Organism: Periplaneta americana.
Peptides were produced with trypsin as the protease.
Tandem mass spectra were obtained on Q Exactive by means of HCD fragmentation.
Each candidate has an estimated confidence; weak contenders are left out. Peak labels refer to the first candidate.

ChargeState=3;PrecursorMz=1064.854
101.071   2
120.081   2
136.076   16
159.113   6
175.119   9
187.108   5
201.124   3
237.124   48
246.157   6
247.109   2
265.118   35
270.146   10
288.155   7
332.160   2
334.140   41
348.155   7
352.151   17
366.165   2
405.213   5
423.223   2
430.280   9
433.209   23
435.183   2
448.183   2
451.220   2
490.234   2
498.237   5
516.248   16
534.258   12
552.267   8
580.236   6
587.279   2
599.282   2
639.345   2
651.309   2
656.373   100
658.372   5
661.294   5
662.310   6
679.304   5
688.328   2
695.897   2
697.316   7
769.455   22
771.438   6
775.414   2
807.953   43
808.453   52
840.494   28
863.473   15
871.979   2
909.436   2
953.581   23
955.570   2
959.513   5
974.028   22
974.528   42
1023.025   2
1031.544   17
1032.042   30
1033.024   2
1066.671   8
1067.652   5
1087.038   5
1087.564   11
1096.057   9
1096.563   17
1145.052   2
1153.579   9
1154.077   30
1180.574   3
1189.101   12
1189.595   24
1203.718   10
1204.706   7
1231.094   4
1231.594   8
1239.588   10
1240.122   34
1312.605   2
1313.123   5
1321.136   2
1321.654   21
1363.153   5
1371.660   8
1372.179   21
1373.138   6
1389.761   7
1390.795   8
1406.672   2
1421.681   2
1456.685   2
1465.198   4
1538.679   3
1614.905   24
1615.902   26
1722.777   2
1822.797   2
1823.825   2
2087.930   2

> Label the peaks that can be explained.
175.119 y1 +R, 246.157 y2 +A, 430.280 y4 +AI, 656.373 y6 +PE, 769.455 y7 +I, 840.494 y8 +A, 953.581 y9 +L, 1066.671 y10 +L, 1203.718 y11 +H, 1614.905 y15, 807.953 y15²⁺, 871.979 y16²⁺ +Q, 974.028 y18²⁺ +GF, 1031.544 y19²⁺ +N[Deamidated], 1096.057 y20²⁺ +E, 1153.579 y21²⁺ +D, 1189.101 y22²⁺ +A, 1321.136 y24²⁺ +YT, 1371.660 y25²⁺ +T, 265.118 b2 +TY, 352.151 b3 +S, 451.220 b4 +V, 552.267 b5 +T, 639.345 y6-NH3, 658.372 y12-NH3²⁺, 863.473 y16-NH3²⁺, 1023.025 y19-NH3²⁺, 1087.038 y20-H2O²⁺, 1087.564 y20-NH3²⁺, 1145.052 y21-NH3²⁺, 1180.574 y22-NH3²⁺, 1231.094 y23-NH3²⁺, 1363.153 y25-NH3²⁺, 247.109 b2-H2O, 334.140 b3-H2O, 433.209 b4-H2O, 534.258 b5-H2O, 697.316 b6-H2O, 1373.138 b25-H2O²⁺, 1465.198 b27-H2O²⁺, 237.124 a2, 423.223 a4, 159.113 internal SV-CO, 187.108 internal SV, 201.124 internal VT, 270.146 internal SVT-H2O, 288.155 internal SVT, 348.155 internal TYT-H2O, 366.165 internal TYT, 448.183 internal N[Deamidated]GFQ, 101.071 Q immonium, 120.081 F immonium, 136.076 Y immonium, 808.453 y15²⁺ iso1, 974.528 y18²⁺ iso1, 1032.042 y19²⁺ iso1, 1096.563 y20²⁺ iso1, 1189.595 y22²⁺ iso1, 1231.594 y23-NH3²⁺ iso1, 1615.902 y15 iso1

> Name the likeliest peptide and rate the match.
1. TYSVTYTADEN[Deamidated]GFQPQGEHLLAIPEAIAR (confidence 0.98)

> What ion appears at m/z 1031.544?
The ion y19²⁺ gives the peak at m/z 1031.544; it corresponds to the last 19 residues (NGFQPQGEHLLAIPEAIAR), charge 2+.